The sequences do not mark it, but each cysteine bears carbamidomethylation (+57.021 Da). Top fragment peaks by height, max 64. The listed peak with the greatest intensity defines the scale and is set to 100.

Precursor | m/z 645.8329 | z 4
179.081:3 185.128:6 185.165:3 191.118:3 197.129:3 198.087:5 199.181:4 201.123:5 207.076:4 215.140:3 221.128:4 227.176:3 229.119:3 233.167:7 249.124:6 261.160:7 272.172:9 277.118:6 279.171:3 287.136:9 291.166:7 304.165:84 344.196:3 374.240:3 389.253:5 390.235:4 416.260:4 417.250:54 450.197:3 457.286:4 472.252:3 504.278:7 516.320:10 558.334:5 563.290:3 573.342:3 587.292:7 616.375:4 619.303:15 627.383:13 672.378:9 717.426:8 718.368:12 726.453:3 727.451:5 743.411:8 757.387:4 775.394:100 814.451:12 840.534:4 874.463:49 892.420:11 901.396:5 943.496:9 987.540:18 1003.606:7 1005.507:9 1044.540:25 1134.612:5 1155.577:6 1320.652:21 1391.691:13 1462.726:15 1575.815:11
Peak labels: 272.17 (y2+) | 457.29 (y4+) | 558.33 (y5+) | 672.38 (y6+) | 743.41 (y7+) | 814.45 (y8+) | 943.50 (y9+) | 472.25 (y9++) | 1044.54 (y10+) | 587.29 (y11++) | 1320.65 (y12+) | 1391.69 (y13+) | 1462.73 (y14+) | 1575.82 (y15+) | 249.12 (b2+) | 892.42 (b7+) | 1005.51 (b8+) | 1155.58 (y11-H2O+) | 344.20 (b3-H2O+) | 221.13 (a2+) | 287.14 (int ANT)
ID: FTLLCQELLAAFETEAANTGKPR
Posterior probability: 99%
Modifications: only the fixed ones
Chemical formula: C114H182N30O36S
Monoisotopic mass: 2579.3054 Da
Error: -1.1 ppm
Intensity explained: 28%
Bonds covered: 15 of 22
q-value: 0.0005
Protein: GH18 domain-containing protein (NEMVEDRAFT_v1g98290, A7RYX1)
Protein positions: 130-152
Taxon: Nematostella vectensis
Neutral mass: 2579.302 Da

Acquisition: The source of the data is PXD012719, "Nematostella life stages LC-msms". The sample was sourced from Nematostella vectensis. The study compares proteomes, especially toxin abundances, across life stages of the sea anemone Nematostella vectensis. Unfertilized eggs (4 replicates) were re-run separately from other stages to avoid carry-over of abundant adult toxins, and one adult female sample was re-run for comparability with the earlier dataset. Proteins were cut into peptides with trypsin. Run on Q Exactive. These are deconvoluted peaks, so an ion of higher charge, the precursor included, can appear at its 1+ m/z.